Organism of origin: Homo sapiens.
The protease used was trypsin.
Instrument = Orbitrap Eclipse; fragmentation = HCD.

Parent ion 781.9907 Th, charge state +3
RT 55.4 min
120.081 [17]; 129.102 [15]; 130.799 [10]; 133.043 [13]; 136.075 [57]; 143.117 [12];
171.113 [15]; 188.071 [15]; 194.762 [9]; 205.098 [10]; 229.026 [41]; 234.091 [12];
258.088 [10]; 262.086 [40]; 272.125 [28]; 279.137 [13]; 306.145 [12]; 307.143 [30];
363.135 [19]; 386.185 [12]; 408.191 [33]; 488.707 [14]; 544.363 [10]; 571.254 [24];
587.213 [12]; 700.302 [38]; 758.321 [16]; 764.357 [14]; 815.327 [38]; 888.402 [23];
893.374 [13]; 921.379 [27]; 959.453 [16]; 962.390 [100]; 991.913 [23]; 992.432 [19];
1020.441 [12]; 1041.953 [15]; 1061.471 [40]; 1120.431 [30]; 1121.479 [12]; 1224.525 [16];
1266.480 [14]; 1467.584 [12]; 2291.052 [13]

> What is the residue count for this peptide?
18 residues in total.

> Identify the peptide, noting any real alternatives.
TC[+57.0215]TPC[+57.0215]KENEYVFDEYTC[+57.0215]K (almost certain, 99%)

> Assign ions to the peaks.
| m/z | ion |
|---|---|
| 307.14 | y2 |
| 408.19 | y3 |
| 571.25 | y4 |
| 700.30 | y5 |
| 815.33 | y6 |
| 962.39 | y7 |
| 1061.47 | y8 |
| 1224.53 | y9 |
| 1467.58 | y11 |
| 1041.95 | y16++ |
| 262.09 | b2 |
| 363.14 | b3 |
| 1120.43 | b9 |
| 129.10 | y1-H2O |
| 1266.48 | b10-NH3 |
| 234.09 | a2 |
| 386.19 | int PC[+57.0215]K |
| 120.08 | Imm-F |
| 133.04 | Imm-C(cam) |
| 136.08 | Imm-Y |

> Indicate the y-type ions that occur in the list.
y2, y3, y4, y5, y6, y7, y8, y9, y11 and y16.